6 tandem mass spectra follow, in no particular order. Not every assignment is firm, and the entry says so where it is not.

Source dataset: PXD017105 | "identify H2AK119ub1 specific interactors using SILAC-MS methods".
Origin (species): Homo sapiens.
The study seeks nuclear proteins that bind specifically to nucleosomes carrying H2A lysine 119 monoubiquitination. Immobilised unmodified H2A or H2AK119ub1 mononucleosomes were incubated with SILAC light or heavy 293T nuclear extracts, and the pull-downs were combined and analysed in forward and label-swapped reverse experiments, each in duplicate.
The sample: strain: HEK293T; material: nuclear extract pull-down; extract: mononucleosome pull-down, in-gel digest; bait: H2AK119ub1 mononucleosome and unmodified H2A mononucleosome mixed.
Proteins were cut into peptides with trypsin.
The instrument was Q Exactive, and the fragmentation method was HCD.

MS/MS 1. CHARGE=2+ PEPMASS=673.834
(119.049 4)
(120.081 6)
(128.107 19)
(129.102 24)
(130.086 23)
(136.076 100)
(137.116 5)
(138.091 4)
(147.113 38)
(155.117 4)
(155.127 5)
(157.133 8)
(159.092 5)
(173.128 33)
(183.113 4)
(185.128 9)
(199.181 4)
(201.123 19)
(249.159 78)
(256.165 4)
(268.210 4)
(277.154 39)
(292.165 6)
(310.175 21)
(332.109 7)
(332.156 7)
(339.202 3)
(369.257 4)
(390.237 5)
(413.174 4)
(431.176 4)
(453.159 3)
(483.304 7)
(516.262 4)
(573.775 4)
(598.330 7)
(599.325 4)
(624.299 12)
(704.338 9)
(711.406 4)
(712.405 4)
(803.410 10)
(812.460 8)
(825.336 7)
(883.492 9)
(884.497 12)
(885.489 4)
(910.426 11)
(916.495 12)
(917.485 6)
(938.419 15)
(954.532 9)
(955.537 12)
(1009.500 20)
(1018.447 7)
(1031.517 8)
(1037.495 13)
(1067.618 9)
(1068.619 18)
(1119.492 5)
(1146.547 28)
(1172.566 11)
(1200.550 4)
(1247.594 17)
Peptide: no confident match
Observed mass: 1345.653 Da

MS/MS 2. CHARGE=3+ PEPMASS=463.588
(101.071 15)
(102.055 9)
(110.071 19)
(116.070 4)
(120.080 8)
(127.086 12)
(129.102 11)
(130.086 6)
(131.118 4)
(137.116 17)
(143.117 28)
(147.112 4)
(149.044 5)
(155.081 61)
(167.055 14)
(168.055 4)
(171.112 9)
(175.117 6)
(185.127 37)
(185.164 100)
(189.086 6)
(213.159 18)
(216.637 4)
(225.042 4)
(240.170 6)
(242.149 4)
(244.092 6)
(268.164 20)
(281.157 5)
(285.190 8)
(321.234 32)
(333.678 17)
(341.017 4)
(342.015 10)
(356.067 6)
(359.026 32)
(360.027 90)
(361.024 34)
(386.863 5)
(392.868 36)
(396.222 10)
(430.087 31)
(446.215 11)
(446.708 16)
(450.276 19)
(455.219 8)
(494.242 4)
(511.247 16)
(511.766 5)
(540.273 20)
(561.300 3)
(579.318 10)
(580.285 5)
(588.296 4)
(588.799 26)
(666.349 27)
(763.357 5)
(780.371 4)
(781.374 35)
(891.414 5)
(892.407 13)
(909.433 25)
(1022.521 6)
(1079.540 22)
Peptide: LVPGLQDSEEK(+8)R(+10)
Match confidence: 0.99
PTMs: a heavy SILAC label on K11 and a heavy SILAC label on R12
Calculated monoisotopic mass: 1387.7426 Da
Observed mass: 1387.742 Da
Peak annotations: y(1) = 185.127, y(2) = 321.234, y(3) = 450.276, y(4) = 579.318, y(5) = 666.349, y(5)++ = 333.678, y(6) = 781.374, y(7) = 909.433, y(7)++ = 455.219, y(8) = 1022.521, y(8)++ = 511.766, y(9) = 1079.540, y(9)++ = 540.273, y(10)++ = 588.799, y(10)+++ = 392.868, b(2) = 213.159, y(3)-H2O++ = 216.637, y(4)-H2O++ = 281.157, y(7)-NH3 = 892.407, y(7)-H2O++ = 446.215, y(7)-NH3++ = 446.708, y(10)-NH3++ = 580.285, a(2) = 185.164, int(PG-CO) = 127.086, int(GL-CO) = 143.117, int(PG) = 155.081, int(GL) = 171.112, int(LQ) = 242.149, int(QD) = 244.092, int(PGL) = 268.164, int(PGLQ) = 396.222, int(PGLQD) = 511.247, immonium Q = 101.071, immonium E = 102.055

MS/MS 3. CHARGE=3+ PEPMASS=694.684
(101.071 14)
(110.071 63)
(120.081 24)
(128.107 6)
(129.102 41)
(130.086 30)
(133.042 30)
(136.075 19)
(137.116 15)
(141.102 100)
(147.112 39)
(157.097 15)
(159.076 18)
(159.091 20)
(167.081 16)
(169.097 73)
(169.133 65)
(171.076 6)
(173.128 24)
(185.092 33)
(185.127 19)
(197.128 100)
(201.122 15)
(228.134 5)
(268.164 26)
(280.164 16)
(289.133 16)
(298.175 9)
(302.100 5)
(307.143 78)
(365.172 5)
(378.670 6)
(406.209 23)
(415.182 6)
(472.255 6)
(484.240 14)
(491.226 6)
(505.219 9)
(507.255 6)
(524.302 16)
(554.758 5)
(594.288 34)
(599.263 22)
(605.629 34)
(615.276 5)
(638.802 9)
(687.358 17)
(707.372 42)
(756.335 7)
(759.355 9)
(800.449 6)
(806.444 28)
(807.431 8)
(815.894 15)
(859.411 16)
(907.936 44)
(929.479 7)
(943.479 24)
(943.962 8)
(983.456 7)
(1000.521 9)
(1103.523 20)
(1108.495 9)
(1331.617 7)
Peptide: VPAPSIE(cam)DIC(cam)HVLSTVC(cam)K
Match confidence: 0.45
Other candidates: VPAPSIED(cam)IC(cam)HVLSTVC(cam)K (0.20); VPAPSIEDIC(cam)H(cam)VLSTVC(cam)K (0.05)
Observed mass: 2081.030 Da
Peak annotations for the first candidate: y(1) = 147.112, y(2) = 307.143, y(3) = 406.209, y(4) = 507.255, y(5) = 594.288, y(6) = 707.372, y(7) = 806.444, y(8)++ = 472.255, y(9) = 1103.523, y(12)++ = 759.355, y(13)++ = 815.894, y(14)++ = 859.411, y(15)++ = 907.936, y(15)+++ = 605.629, b(2) = 197.128, b(3) = 268.164, b(11)++ = 638.802, y(1)-H2O = 129.102, y(1)-NH3 = 130.086, y(5)-NH3++ = 289.133, y(17)-NH3++ = 983.456, a(2) = 169.133, int(PA-CO) = 141.102, int(PS-CO) = 157.097, int(PS-H2O) = 167.081, int(PA) = 169.097, int(SI-CO) = 173.128, int(PS) = 185.092, int(SI) = 201.122, int(PSI-H2O) = 280.164, int(PSI) = 298.175, int(IE(cam)D) = 415.182, int(PSIE(cam)) = 484.240, int(PSIE(cam)D) = 599.263, immonium H = 110.071, immonium C(cam) = 133.042

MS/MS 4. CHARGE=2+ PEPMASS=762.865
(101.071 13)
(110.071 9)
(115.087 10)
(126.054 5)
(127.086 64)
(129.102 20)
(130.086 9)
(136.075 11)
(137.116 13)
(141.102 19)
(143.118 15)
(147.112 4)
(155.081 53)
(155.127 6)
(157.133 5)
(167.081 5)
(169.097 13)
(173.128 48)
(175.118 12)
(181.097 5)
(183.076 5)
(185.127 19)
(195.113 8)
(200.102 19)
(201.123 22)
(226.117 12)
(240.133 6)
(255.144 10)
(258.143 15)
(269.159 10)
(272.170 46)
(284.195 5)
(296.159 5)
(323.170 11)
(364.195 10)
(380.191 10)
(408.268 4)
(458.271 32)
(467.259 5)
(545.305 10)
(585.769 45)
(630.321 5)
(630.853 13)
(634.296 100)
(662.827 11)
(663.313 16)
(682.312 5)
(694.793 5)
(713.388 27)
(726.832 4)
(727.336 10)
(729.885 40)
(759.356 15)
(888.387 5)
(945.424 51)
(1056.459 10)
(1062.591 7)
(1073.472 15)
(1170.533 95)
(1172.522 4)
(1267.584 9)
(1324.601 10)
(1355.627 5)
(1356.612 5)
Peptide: SLGPPQGEED(cam)SVPR
Match confidence: 0.70
Other candidates: SLGPPQGEE(cam)DSVPR (0.05)
Observed mass: 1523.715 Da
Peak annotations for the first candidate: y(1) = 175.118, y(2) = 272.170, y(4) = 458.271, y(5) = 630.321, y(6) = 759.356, y(8) = 945.424, y(9) = 1073.472, y(10) = 1170.533, y(10)++ = 585.769, y(11) = 1267.584, y(11)++ = 634.296, y(12) = 1324.601, b(2) = 201.123, b(3) = 258.143, y(2)-NH3 = 255.144, y(9)-NH3 = 1056.459, b(3)-H2O = 240.133, a(2) = 173.128, int(GP-CO) = 127.086, int(GP) = 155.081, int(PP) = 195.113, int(PQ) = 226.117, int(PPQ) = 323.170, int(GPPQ) = 380.191, immonium Q = 101.071

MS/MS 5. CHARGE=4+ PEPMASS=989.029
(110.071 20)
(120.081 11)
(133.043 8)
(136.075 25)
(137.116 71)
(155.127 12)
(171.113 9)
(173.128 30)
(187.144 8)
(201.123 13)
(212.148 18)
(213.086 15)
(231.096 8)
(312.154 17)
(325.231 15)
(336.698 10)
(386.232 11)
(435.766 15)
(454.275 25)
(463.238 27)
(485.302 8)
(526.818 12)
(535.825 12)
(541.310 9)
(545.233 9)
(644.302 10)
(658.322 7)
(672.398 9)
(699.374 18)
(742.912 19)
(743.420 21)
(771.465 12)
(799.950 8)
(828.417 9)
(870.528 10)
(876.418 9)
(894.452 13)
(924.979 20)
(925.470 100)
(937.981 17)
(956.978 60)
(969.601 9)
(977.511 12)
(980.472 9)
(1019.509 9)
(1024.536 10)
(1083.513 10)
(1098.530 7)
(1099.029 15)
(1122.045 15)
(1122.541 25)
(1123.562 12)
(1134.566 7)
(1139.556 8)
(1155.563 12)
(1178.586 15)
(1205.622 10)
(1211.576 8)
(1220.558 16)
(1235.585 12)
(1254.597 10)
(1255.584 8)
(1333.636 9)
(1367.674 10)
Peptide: SIK(+8)PTHVVVTLEDGIIGC(cam)IHASHILDDVPEGTSPTTK(+8)
Match confidence: 0.90
PTMs: a heavy SILAC label on K3, carbamidomethylation on C18 and a heavy SILAC label on K37
Calculated monoisotopic mass: 3952.0587 Da
Observed mass: 3952.087 Da
Peak annotations: y(1) = 155.127, y(4) = 454.275, y(5) = 541.310, y(7) = 699.374, y(8) = 828.417, y(9) = 925.470, y(9)++ = 463.238, y(10) = 1024.536, y(11) = 1139.556, y(12) = 1254.597, y(13) = 1367.674, y(18)++ = 956.978, y(21)++ = 1122.045, y(22)++ = 1178.586, b(2) = 201.123, b(6) = 672.398, b(6)++ = 336.698, b(7) = 771.465, b(7)++ = 386.232, b(8) = 870.528, b(8)++ = 435.766, b(9) = 969.601, b(9)++ = 485.302, b(10)++ = 535.825, b(14)++ = 742.912, y(1)-H2O = 137.116, y(11)-NH3 = 1122.541, b(10)-H2O++ = 526.818, a(2) = 173.128, int(GI) = 171.113, int(DVP) = 312.154, immonium H = 110.071, immonium C(cam) = 133.043, b(14)++ M+1 = 743.420

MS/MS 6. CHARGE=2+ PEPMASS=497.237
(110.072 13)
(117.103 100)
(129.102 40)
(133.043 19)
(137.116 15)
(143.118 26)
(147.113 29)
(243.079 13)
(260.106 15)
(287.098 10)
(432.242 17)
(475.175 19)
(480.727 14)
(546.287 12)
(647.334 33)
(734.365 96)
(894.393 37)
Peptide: VC(cam)STND(cam)LK
Match confidence: 0.75
Observed mass: 992.459 Da
Peak annotations: y(1) = 147.113, y(3) = 432.242, y(4) = 546.287, y(5) = 647.334, y(6) = 734.365, y(7) = 894.393, b(2) = 260.106, y(1)-H2O = 129.102, int(ND(cam)) = 287.098, int(STND(cam)) = 475.175, immonium C(cam) = 133.043